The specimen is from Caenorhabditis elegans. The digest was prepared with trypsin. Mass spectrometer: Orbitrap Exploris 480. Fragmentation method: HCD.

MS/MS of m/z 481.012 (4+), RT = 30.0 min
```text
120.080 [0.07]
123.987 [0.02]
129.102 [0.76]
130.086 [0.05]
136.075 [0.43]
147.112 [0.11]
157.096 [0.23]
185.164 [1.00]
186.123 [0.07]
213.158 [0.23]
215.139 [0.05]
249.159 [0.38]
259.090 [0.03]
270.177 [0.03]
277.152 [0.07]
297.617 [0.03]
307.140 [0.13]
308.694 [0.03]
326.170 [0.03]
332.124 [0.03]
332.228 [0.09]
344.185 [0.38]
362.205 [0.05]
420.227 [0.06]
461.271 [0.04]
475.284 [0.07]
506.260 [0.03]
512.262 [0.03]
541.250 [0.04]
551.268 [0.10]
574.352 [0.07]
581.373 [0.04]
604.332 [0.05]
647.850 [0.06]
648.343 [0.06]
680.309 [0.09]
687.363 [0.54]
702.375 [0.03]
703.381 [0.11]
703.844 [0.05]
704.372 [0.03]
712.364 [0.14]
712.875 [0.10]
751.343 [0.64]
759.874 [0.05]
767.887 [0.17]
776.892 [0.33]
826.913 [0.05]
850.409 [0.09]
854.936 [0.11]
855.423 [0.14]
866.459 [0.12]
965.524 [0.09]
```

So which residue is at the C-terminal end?
The residue is lysine (K).

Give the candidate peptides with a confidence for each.
1. IVGVEESNKVYELEGKK	99%

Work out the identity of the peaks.
129.102 is y1-H2O+ | 130.086 is y1-NH3+ | 136.075 is imm Y | 147.112 is y1+ | 157.096 is int(VG) | 185.164 is a2+ | 186.123 is int(GK) | 213.158 is b2+ | 259.090 is int(EE) | 270.177 is b3+ | 332.228 is y3+ | 461.271 is y4+ | 574.352 is y5+ | 604.332 is y10++ | 647.850 is y11++ | 712.364 is y12++ | 767.887 is y13-H2O++ | 776.892 is y13++ | 854.936 is y15++ | 866.459 is y7+ | 965.524 is y8+

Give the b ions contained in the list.
b2 and b3.

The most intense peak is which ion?
What appears at m/z 185.164 is a2+, namely the first 2 residues (IV), charge 1+, minus CO.